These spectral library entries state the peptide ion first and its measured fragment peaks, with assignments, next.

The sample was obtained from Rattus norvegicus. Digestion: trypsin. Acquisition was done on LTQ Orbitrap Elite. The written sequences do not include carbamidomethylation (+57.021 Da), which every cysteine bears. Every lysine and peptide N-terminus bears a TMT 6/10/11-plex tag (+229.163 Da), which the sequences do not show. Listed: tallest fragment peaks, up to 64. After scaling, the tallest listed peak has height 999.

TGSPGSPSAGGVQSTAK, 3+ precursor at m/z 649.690
444.313  999 / 813.467  911 / 487.308  727 / 445.628  530 / 635.392  423 <y4> / 376.276  416 <y1> / 388.239  414 <b2> / 716.371  413 <b6> /
230.170  363 <tag ion> / 459.313  239 / 447.313  239 <y2> / 1085.543  233 <b11> / 548.360  220 <y3> / 407.237  190 / 475.272  186 <b3> / 763.450  181 <y5> /
629.347  135 <b5> / 698.364  126 <b6-H2O> / 688.381  113 <a6> / 716.417  109 / 360.244  100 <a2> / 599.371  77 / 1144.655  75 / 167.082  75 /
745.441  74 <y5-H2O> / 924.501  74 / 1028.520  73 <b10> / 317.203  72 / 746.425  72 <y5-NH3> / 812.469  71 / 438.198  71 / 971.501  71 <b9> /
900.468  68 <b8> / 157.097  68 / 238.119  67 / 1184.614  64 <b12> / 1142.648  64 / 373.224  60 <y5-H2O^2> / 486.308  56 / 912.534  56 /
619.363  54 / 1057.552  51 <a11> / 432.724  49 / 616.866  49 / 185.093  48 / 658.350  48 / 358.711  47 / 477.247  46 /
1141.637  46 / 447.277  46 <a3> / 715.379  46 / 1156.624  43 <a12> / 313.151  41 <internal-PSAG> / 872.471  40 <a8> / 505.759  40 / 358.693  40 /
228.135  40 / 186.124  40 / 441.246  38 / 943.507  37 <a9> / 429.089  37 / 882.457  36 <b8-H2O> / 656.345  36 / 469.239  36 <internal-PSAGGV>
Assignment confidence: very high, 99%

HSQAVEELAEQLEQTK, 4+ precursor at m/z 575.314
505.759  999 <b7^2> / 376.276  429 <y1> / 441.237  406 <b6^2> / 477.323  380 <y2> / 327.182  365 <b4^2> / 605.382  339 <y3> / 562.301  280 <b8^2> / 1010.511  260 <b7> /
734.425  229 <y4> / 653.356  196 <b4> / 752.426  187 <b5> / 376.716  187 <b5^2> / 230.170  160 <tag ion> / 362.719  147 / 102.056  141 <E immonium> / 291.663  138 <b3^2> /
716.415  137 <y4-H2O> / 101.072  133 <Q immonium> / 240.098  131 <internal-EQ-H2O> / 588.355  122 <y3-NH3> / 259.093  109 <internal-EE> / 201.087  102 <internal-AE> / 881.467  102 <b6> / 582.319  94 <b3> /
587.372  87 <y3-H2O> / 597.820  78 <b9^2> / 258.108  74 <internal-EQ> / 847.512  70 <y5> / 491.762  70 / 243.134  68 <internal-EL> / 294.189  63 <y3-H2O^2> / 372.176  62 <internal-EEL> /
1123.595  61 <b8> / 197.128  60 / 215.139  56 <internal-EL-CO> / 102.052  55 / 329.146  51 <internal-AEQ> / 136.077  50 / 101.069  50 / 277.667  47 /
354.166  42 <internal-EEL-H2O> / 236.147  41 / 358.161  41 <internal-VEE> / 282.659  41 <b3-H2O^2> / 241.082  39 <internal-EE-H2O> / 454.261  38 <b2> / 459.314  37 <y2-H2O> / 229.118  37 <internal-VE> /
475.344  37 / 367.229  36 <b1> / 213.087  35 / 496.753  35 <b7-H2O^2> / 570.345  34 / 553.295  34 <b8-H2O^2> / 662.340  32 <b10^2> / 830.487  32 <y5-NH3> /
341.192  32 / 120.082  31 / 505.258  31 / 185.093  30 / 548.302  30 / 1194.631  30 <b9> / 699.393  29 / 308.161  29
Assignment confidence: very high, 99%